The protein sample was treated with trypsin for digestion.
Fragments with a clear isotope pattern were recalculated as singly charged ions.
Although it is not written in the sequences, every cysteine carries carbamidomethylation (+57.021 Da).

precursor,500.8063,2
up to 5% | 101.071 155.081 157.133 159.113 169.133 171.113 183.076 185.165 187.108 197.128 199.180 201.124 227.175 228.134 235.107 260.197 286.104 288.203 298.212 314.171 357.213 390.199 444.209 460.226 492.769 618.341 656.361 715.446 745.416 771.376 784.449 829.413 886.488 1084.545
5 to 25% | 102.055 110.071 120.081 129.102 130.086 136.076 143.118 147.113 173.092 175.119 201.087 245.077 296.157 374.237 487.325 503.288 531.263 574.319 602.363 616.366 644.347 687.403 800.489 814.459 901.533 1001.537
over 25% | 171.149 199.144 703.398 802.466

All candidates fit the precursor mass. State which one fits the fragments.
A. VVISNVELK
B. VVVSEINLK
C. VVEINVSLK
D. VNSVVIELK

Result: B, VVVSEINLK.

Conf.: 99%
Assignments: {"Imm-E": 102.06, "y1-H2O": 129.10, "y1-NH3": 130.09, "y1": 147.11, "int. VS-CO": 159.11, "a2": 171.15, "int. VS": 187.11, "b2": 199.14, "int. IN": 228.13, "y2": 260.20, "b3": 298.21, "y3-NH3": 357.21, "y3": 374.24, "int. SEIN": 444.21, "y4": 487.33, "y5": 616.37, "y6": 703.40, "y7-H2O": 784.45, "y7": 802.47, "y8": 901.53}